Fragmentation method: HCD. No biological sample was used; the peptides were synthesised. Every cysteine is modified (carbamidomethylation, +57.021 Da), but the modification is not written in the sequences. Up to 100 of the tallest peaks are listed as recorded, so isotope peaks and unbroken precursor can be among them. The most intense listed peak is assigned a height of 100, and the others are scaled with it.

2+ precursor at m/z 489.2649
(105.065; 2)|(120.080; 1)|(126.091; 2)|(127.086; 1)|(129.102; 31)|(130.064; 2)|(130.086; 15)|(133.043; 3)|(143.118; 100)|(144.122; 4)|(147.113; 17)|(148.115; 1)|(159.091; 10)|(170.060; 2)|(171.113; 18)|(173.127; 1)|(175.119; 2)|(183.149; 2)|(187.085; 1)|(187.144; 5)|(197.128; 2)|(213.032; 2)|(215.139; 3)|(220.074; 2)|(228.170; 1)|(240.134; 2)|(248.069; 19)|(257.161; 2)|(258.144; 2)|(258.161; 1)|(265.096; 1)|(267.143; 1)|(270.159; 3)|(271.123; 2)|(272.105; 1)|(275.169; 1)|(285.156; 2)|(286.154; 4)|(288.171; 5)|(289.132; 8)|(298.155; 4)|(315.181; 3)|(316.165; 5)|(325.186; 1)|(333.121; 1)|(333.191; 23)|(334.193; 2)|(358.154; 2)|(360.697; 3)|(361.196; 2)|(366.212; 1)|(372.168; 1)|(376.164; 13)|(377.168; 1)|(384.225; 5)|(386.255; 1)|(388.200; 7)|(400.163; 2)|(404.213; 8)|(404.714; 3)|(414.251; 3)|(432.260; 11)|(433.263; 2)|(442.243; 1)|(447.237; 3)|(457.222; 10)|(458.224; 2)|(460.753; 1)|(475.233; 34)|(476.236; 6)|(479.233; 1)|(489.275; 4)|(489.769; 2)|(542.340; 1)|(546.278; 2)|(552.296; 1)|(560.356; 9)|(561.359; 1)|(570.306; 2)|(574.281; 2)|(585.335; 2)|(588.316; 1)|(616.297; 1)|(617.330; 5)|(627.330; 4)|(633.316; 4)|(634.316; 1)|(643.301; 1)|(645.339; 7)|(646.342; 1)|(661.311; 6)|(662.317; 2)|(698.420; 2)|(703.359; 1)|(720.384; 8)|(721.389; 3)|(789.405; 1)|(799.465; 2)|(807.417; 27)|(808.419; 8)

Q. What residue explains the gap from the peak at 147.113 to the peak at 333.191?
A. Gap: 186.078 | Match: tryptophan (W) | Residue mass: 186.079

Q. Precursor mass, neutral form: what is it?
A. It comes to 976.515 Da, via (m/z − 1.00728) × 2.

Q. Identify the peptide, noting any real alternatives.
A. GLSCKVWK (prob. 99%)

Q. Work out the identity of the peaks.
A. 147.113 y1; 333.191 y2; 432.260 y3; 560.356 y4; 720.384 y5; 360.697 y5^2; 807.417 y6; 404.213 y6^2; 460.753 y7^2; 171.113 b2; 258.144 b3; 645.339 b6; 129.102 y1-18; 130.086 y1-17; 315.181 y2-18; 316.165 y2-17; 414.251 y3-18; 542.340 y4-18; 703.359 y5-17; 789.405 y6-18; 240.134 b3-18; 400.163 b4-18; 627.330 b6-18; 143.118 a2; 220.074 internal SC-28; 228.170 internal KV; 248.069 internal SC; 258.161 internal VW-28; 286.154 internal VW; 289.132 internal CK; 358.154 internal SCK-18; 376.164 internal SCK; 388.200 internal CKV; 475.233 internal SCKV; 574.281 internal CKVW; 133.043 Imm-C(cam); 159.091 Imm-W; 144.122 a2 isotope; 148.115 y1 isotope; 334.193 y2 isotope; 361.196 y5^2 isotope; 377.168 internal SCK isotope; 404.714 y6^2 isotope; 433.263 y3 isotope; 476.236 internal SCKV isotope; 561.359 y4 isotope; 646.342 b6 isotope; 721.389 y5 isotope; 808.419 y6 isotope

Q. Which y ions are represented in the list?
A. y1, y2, y3, y4, y5, y6 and y7.